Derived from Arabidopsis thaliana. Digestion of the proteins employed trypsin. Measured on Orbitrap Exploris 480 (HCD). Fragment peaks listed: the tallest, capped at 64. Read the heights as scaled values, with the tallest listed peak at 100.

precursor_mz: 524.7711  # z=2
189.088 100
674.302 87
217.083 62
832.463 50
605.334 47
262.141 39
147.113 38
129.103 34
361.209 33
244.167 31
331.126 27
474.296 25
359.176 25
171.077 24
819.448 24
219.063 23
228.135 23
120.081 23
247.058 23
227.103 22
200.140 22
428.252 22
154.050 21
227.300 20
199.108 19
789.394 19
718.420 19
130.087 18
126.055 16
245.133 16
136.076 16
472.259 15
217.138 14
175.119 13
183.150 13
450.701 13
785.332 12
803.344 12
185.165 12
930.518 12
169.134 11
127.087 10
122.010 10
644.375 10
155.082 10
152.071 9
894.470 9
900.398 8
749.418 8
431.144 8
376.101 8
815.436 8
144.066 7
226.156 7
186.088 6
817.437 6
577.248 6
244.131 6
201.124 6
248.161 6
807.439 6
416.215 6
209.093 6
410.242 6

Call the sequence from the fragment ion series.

The uncharged mass of the precursor at m/z 524.7711 (2+) is 1047.528 Da.

The y series is read from the C-terminus and starts from water plus a proton (19.018):
y1 147.113: +128.095 = K
y2 262.141: +115.028 = D
y3 361.209: +99.068 = V
y4 474.296: +113.087 = L/I
y5 605.334: +131.038 = M
y6 718.420: +113.086 = L/I
y7 832.463: +114.043 = N
MH+ minus the last y ion: 216.07 = a gap that could be D + T, or E + S

b ions read from the N-terminal end; the starting point is a proton (1.007):
b2 217.083: +216.076 = a gap that could be D + T, or E + S
b3 331.126: +114.043 = N

These singly charged ions give only part of the sequence: {216.076}NLMLVDK. Read L as L or I.

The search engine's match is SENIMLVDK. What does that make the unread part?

- SE: calculated 216.075, observed 216.076
Peptide mass: 1047.527 Da (calculated).

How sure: 0.99
Explained peaks: y1+ 147.113, y2+ 262.141, y3+ 361.209, y4+ 474.296, y5+ 605.334, y6+ 718.420, y7+ 832.463, b2+ 217.083, b3+ 331.126, y1-H2O+ 129.103, y1-NH3+ 130.087, y2-H2O+ 244.131, y7-NH3+ 815.436, a2+ 189.088, internal NIM 359.176, internal NIML 472.259